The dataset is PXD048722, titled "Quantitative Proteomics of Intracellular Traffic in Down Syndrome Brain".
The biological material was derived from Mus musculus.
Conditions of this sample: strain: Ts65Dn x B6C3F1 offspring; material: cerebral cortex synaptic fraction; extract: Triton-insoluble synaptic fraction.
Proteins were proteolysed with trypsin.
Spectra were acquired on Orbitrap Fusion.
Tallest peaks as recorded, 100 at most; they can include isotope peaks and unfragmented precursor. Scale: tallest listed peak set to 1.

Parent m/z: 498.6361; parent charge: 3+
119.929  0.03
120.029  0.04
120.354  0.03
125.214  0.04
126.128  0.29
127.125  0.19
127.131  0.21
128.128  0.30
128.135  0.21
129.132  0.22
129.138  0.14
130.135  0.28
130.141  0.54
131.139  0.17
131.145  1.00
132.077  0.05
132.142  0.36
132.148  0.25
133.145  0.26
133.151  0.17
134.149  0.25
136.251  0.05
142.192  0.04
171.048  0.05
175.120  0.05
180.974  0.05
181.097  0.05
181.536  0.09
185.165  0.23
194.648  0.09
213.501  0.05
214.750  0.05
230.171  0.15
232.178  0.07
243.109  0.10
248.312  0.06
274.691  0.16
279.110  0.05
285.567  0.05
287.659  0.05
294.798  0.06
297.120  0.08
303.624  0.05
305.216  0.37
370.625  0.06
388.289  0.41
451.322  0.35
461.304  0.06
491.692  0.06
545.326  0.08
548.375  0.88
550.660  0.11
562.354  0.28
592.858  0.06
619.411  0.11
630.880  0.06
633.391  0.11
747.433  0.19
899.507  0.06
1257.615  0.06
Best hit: K[TMTpro]EANQAPK[TMTpro]
Confidence: moderate
Not ruled out: [TMTpro]-KEANQAPK[TMTpro], very low
The peaks do not settle the modification site.
Protein match: Leucine-rich repeat-containing protein 59 (Lrrc59, Q922Q8) | Organism: Mus musculus | Neutral mass: 1492.886 Da
Assignments (best match): 126.128 (reporter) | 127.125 (reporter) | 127.131 (reporter) | 128.128 (reporter) | 128.135 (reporter) | 129.132 (reporter) | 129.138 (reporter) | 130.135 (reporter) | 130.141 (reporter) | 131.139 (reporter) | 131.145 (reporter) | 132.142 (reporter) | 132.148 (reporter) | 133.145 (reporter) | 133.151 (reporter) | 134.149 (reporter) | 243.109 (int NQ) | 274.691 (y2++) | 305.216 (tag ion) | 451.322 (y1+) | 545.326 (b2-NH3+) | 548.375 (y2+) | 562.354 (b2+) | 619.411 (y3+) | 633.391 (b3+) | 747.433 (b4+)